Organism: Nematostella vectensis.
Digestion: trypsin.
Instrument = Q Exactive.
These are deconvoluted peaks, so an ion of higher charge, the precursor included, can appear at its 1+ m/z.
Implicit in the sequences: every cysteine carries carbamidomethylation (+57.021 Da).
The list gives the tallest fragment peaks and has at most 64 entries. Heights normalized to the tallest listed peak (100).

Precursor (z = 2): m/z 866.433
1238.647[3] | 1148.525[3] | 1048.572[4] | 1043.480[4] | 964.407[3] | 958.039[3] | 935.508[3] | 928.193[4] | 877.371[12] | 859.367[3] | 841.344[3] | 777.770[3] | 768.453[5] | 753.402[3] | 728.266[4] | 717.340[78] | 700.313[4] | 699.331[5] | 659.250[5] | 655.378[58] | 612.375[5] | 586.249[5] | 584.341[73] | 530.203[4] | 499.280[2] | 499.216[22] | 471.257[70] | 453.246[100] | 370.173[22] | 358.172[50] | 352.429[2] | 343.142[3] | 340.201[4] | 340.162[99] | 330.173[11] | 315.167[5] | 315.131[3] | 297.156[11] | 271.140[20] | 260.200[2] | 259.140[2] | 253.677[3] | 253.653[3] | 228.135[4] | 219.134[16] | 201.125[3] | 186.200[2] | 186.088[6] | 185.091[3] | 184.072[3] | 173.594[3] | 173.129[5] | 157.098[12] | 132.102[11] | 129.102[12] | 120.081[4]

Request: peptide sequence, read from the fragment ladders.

For precursor m/z 866.433 and charge 2+: neutral mass 1730.851 Da.

y series from the C-terminal end, starting value H2O + H+ (19.018):
y1 132.102: +113.084 = L/I
y2 219.134: +87.032 = S
y 717.340: +498.206 = an open gap
y 877.371: +160.031 = C(+57.02)
y 964.407: +87.036 = S
y 1148.525: +184.118 = tentatively A + L/I, order unknown
MH+ - last y ion: 583.33 = an open gap

The b series is read from the N-terminus and starts from a proton (1.007):
b 157.098: +156.091 = tentatively R, or G + V, order unknown
b 271.140: +114.042 = N
b 358.172: +87.032 = S
b 471.257: +113.085 = L/I
b 584.341: +113.084 = L/I
b 655.378: +71.037 = A

The complement of y 964.407 lies 113.08 from b 655.378: L/I

These steps get as far as [gap 156.091]NSLLALSC[gap 498.206]SL, leaving the gaps open. Each L may be isoleucine.

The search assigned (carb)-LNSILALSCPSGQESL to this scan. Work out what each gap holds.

Gap 156.091 -> (carb)-L (156.090)
Gap 498.206 -> PSGQE (498.207)
Its calculated mass is 1730.851 Da, and the precursor gives 1730.851.

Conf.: 90%
Matched peaks:
129.102: a1
132.102: y1
157.098: b1
185.091: internal-PS
186.088: internal-GQ
201.125: y2-H2O
219.134: y2
271.140: b2
297.156: internal-NSI-H2O
315.131: internal-GQE
315.167: internal-NSI
340.162: b3-H2O
358.172: b3
370.173: internal-PSGQ
453.246: b4-H2O
471.257: b4
499.216: internal-PSGQE
584.341: b5
586.249: internal-PSGQES
655.378: b6
699.331: y7-H2O
700.313: y7-NH3
717.340: y7
859.367: y8-H2O
877.371: y8
964.407: y9
1148.525: y11